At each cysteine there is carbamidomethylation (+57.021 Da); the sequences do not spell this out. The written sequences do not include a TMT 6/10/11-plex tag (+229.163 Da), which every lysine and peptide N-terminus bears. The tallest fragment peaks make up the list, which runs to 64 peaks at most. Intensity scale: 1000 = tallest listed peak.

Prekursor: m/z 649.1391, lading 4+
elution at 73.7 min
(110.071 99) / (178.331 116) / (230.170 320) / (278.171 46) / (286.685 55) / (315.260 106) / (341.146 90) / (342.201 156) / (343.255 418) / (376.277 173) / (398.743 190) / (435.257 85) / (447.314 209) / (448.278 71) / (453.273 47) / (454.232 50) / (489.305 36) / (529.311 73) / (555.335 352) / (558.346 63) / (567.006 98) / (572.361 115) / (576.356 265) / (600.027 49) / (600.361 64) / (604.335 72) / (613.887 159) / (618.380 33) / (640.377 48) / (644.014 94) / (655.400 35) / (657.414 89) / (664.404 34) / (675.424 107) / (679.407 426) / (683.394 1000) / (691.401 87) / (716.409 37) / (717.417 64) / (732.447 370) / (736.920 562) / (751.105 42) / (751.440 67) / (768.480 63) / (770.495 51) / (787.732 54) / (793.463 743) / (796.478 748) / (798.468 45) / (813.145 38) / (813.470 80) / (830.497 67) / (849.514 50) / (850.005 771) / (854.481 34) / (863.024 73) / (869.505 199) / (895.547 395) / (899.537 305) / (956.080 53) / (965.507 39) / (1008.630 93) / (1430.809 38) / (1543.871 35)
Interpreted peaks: {"y1 +K": 376.277, "y2 +A": 447.314, "y3 +E": 576.356, "y4 +V": 675.424, "y5 +G": 732.447, "y6 +H": 869.505, "y6^2": 435.257, "y7^2 +K": 613.887, "y8^2 +M": 679.407, "y8^3": 453.273, "y9^2 +D": 736.920, "y10^2 +L": 793.463, "y10^3": 529.311, "y11^2 +I": 850.005, "y11^3": 567.006, "y12^2 +V": 899.537, "y12^3": 600.027, "y13^2 +L": 956.080, "y16^3 +PDQ": 751.105, "b1 +I": 343.255, "b3 +PD": 555.335, "b4 +Q": 683.394, "b5 +L": 796.478, "b6 +V": 895.547, "b7 +I": 1008.630, "b11^2": 863.024, "b13^3 +HG": 640.377, "b15^3 +VE": 716.409, "y3-18": 558.346, "y4-18": 657.414, "a1": 315.260, "a4": 655.400, "a5": 768.480, "internal-PDQ": 341.146, "internal-ILD": 342.201, "internal-PDQL": 454.232, "internal-MK": 489.305, "internal-DMK": 604.335, "internal-LDMK": 717.417, "H immonium": 110.071, "whole tag": 230.170, "y12^3 M+1": 600.361, "y16^3 M+1": 751.440}
Possible sequences:
#1 IPDQLVILDMKHGVEAK 0.99
PTMs: only the fixed ones
Calculated mass: 2592.5282 Da
Precursor error: -0.3 ppm
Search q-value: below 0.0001
From protein: Transmembrane emp24 domain-containing protein 10 (TMED10, P49755)
Measured neutral mass: 2592.527 Da

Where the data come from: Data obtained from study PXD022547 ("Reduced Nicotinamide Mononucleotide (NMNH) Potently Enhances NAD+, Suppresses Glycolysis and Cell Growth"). Sample from Homo sapiens. The sample: material: cultured cells. Digestion was done with trypsin. Spectra were recorded on Orbitrap Fusion Lumos using HCD fragmentation.